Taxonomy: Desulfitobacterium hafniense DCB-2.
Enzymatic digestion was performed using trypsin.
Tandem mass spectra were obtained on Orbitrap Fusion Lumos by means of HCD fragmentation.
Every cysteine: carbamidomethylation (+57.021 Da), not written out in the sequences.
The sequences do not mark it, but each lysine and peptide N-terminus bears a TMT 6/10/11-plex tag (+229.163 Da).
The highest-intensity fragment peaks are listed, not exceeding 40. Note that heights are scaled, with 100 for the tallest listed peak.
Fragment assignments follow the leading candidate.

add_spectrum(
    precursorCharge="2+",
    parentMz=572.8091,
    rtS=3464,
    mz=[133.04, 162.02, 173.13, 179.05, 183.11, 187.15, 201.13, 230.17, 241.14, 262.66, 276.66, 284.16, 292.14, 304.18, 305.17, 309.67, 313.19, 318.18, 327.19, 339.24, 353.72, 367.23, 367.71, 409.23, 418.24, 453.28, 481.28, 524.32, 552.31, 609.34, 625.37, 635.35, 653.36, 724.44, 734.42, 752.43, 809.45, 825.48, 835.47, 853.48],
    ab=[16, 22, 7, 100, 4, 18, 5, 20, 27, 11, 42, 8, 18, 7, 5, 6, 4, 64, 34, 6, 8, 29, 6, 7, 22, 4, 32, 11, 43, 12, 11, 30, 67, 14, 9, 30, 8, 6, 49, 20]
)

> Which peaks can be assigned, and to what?
179.05 is y1, 292.14 is y2, 367.23 is b1, 481.28 is b2, 552.31 is b3, 653.36 is b4, 327.19 is b4^2, 752.43 is b5, 853.48 is b6, 635.35 is b4-H2O, 318.18 is b4-H2O^2, 734.42 is b5-H2O, 367.71 is b5-H2O^2, 835.47 is b6-H2O, 418.24 is b6-H2O^2, 339.24 is a1, 453.28 is a2, 524.32 is a3, 625.37 is a4, 724.44 is a5, 825.48 is a6, 173.13 is internal TV-CO, 183.11 is internal TV-H2O, 201.13 is internal TV, 133.04 is imm. C(cam), 230.17 is tag ion

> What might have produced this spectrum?
1) HNATVTIC | 0.99

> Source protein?
Bifunctional protein FolD 2 (folD2, Q24UZ7), residues 180 to 187.

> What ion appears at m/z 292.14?
Ion: y2. m/z: 292.14. Corresponds to the last 2 residues (IC), charge 1+.